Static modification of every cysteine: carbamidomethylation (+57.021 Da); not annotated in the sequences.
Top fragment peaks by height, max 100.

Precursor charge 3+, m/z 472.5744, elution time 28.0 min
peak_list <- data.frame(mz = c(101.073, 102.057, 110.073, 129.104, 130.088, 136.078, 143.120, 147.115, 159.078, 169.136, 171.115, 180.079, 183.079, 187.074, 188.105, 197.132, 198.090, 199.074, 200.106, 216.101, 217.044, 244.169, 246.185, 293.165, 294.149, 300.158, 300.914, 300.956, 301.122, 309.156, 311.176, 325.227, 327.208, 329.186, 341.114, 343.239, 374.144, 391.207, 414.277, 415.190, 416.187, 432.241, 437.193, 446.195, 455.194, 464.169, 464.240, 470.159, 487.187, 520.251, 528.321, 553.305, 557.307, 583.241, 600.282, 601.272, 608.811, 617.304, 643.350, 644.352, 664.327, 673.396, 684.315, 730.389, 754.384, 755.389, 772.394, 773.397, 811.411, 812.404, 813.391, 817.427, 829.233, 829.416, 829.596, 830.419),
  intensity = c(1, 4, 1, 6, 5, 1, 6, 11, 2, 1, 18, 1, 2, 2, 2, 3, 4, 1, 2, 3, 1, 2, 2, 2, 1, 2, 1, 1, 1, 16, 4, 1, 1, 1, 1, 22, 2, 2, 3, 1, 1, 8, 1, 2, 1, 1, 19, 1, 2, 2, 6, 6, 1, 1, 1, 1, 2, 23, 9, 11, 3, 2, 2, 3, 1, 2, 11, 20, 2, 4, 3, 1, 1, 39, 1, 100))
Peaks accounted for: 147.115: y1 +K, 673.396: y6, 608.811: y10(2+), 200.106: b2 +AQ, 130.088: y1-NH3, 600.282: y10-NH3(2+), 664.327: y11-NH3(2+), 183.079: b2-NH3, 102.057: imm. E, 110.073: imm. H, 136.078: imm. Y
Match: AQNEYHGQVLEK
Match probability: 80%
Measured neutral mass: 1414.701 Da

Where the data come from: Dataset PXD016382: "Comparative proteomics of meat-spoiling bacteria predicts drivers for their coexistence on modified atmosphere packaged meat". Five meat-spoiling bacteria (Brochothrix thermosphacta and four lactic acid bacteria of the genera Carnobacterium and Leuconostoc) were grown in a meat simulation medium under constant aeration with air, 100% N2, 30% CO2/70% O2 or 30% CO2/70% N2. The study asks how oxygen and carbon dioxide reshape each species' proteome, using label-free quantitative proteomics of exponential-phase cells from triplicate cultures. Sample conditions: material: bacterial cells; medium: meat simulation medium; time: exponential growth phase. Cleaved with trypsin. Peptides were fragmented with HCD and the spectra were recorded on Q Exactive HF-X.